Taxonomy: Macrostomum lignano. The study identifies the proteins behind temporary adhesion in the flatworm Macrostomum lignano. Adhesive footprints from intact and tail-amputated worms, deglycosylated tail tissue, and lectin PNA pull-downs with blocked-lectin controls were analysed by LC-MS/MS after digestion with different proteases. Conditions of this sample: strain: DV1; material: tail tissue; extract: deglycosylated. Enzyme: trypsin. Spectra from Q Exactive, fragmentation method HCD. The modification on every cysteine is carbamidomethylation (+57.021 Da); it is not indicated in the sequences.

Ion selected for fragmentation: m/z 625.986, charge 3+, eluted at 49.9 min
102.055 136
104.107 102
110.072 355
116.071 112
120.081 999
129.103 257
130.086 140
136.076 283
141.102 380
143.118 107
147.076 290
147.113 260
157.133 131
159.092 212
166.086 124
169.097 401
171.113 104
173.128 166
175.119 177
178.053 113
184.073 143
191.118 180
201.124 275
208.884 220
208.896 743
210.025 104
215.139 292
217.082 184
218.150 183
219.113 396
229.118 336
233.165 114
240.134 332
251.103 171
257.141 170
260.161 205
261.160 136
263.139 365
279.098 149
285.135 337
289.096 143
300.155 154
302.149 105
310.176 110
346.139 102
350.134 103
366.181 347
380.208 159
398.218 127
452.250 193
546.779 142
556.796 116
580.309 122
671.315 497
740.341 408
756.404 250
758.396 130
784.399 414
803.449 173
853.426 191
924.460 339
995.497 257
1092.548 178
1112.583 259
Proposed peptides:
1) HFLSEGLPAALCQSFAK	very high, 99%
Monoisotopic mass: 1874.9349 Da | Intensity explained: 46% | Cleavages seen: 12 of 16 | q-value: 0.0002
Identified fragments:
  120.08 imm(F)
  671.32 b6
  784.40 b7
  740.34 y6
  110.07 imm(H)
  924.46 y8
  285.14 b2
  240.13 internal PAA
  201.12 y2-NH3
  147.11 y1
  995.50 y9
  129.10 y1-H2O
  756.40 a7
  452.25 y4
  853.43 y7
  218.15 y2
  1092.55 y10
  257.14 a2
  380.21 b3-H2O
  300.16 internal EGL
  546.78 y10++
  130.09 y1-NH3
  102.06 imm(E)
  398.22 b3
  580.31 y5